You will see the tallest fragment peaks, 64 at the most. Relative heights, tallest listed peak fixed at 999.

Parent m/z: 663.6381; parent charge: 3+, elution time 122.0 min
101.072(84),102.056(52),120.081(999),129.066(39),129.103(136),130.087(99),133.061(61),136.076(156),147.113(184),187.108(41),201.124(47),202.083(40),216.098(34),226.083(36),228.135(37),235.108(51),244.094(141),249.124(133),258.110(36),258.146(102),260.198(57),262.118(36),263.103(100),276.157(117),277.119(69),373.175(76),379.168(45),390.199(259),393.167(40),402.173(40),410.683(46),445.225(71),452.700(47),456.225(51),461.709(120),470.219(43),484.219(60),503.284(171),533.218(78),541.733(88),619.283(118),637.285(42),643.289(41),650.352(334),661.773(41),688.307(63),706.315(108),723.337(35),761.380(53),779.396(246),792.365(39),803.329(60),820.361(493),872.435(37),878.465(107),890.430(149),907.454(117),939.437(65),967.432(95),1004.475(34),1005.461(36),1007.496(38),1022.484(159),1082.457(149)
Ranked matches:
1. SPRDYSNFDQEFLNEK (prob. 99%)
Modified residues: none
Molecular formula: C87H125N23O31
Mass error: +0.6 ppm
Matched intensity: 87%
Protein: Protein kinase C delta type (PRKCD, Q05655)
Organism: Homo sapiens
Observed mass: 1987.892 Da
Matched peaks:
imm(Q): 101.072
imm(E): 102.056
imm(F): 120.081
y1-18: 129.103
y1-17: 130.087
imm(Y): 136.076
y1: 147.113
internal SN: 202.083
internal DQ-28: 216.098
internal LN: 228.135
internal FD-28: 235.108
internal DQ: 244.094
internal EF-28: 249.124
internal QE: 258.110
y2-18: 258.146
internal NF: 262.118
internal FD: 263.103
y2: 276.157
internal EF: 277.119
y3-17: 373.175
y3: 390.199
b7-17(2+): 402.173
b7(2+): 410.683
y7-18(2+): 445.225
b4: 456.225
b8(2+): 484.219
y4: 503.284
b9-17(2+): 533.218
b9(2+): 541.733
b5: 619.283
y5: 650.352
b11-17(2+): 661.773
b6-18: 688.307
b6: 706.315
y6-18: 761.380
y6: 779.396
a7: 792.365
b7-17: 803.329
b7: 820.361
y7-17: 890.430
y7: 907.454
a8: 939.437
b8: 967.432
y8-18: 1004.475
y8-17: 1005.461
y8: 1022.484
b9: 1082.457

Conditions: The sample analysed here came from Homo sapiens. Recorded for this sample: material: colorectal tissue, microdissected cells (FFPE); clinical group: cancer. The protease here was trypsin. The fragmentation method was HCD.